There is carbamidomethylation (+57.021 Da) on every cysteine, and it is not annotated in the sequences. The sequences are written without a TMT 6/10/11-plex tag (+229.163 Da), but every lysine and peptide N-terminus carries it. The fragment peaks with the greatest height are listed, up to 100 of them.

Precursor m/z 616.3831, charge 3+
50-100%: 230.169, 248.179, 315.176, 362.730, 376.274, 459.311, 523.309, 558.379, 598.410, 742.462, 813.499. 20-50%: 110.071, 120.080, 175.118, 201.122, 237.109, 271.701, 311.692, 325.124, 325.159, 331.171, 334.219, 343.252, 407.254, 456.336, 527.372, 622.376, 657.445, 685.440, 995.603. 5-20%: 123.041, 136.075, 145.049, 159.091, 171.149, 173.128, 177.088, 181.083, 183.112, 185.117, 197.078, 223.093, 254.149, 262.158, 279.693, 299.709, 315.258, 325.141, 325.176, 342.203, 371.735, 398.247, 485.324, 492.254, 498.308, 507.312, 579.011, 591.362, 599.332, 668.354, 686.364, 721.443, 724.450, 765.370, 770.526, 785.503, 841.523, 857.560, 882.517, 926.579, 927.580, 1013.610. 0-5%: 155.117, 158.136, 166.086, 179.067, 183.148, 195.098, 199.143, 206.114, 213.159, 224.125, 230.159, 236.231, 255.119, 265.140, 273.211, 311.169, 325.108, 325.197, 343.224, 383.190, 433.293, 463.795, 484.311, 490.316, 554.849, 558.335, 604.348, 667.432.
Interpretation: ILAASGALSLVVM(ox)K
Assignment confidence: 99%
Modifications: oxidation on M13
Precursor error: -5.0 ppm
Intensity explained: 50%
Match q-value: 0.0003
Protein's organism: Mus musculus
Neutral mass: 1846.127 Da
Ion assignments:
m/z 376.27: y1
m/z 523.31: y2
m/z 262.16: y2 2+
m/z 622.38: y3
m/z 311.69: y3 2+
m/z 721.44: y4
m/z 343.25: b1
m/z 456.34: b2
m/z 527.37: b3
m/z 598.41: b4
m/z 685.44: b5
m/z 742.46: b6
m/z 813.50: b7
m/z 926.58: b8
m/z 1013.61: b9
m/z 459.31: y2-CH4SO
m/z 230.16: y2-CH4SO 2+
m/z 558.38: y3-CH4SO
m/z 279.69: y3-CH4SO 2+
m/z 770.53: y5-CH4SO
m/z 857.56: y6-CH4SO
m/z 667.43: b5-H2O
m/z 724.45: b6-H2O
m/z 995.60: b9-H2O
m/z 315.26: a1
m/z 657.45: a5
m/z 785.50: a7
m/z 230.17: tag ion
m/z 927.58: b8 isotope

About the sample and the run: Species: Mus musculus. The sample: material: CD4+ T cell blasts; extract: streptavidin affinity purification; mixed: p110δ-AviTag vs control pull-down, unstimulated vs TCR-stimulated. Proteolytic enzyme: trypsin. Which instrument and fragmentation? Q Exactive Plus and HCD.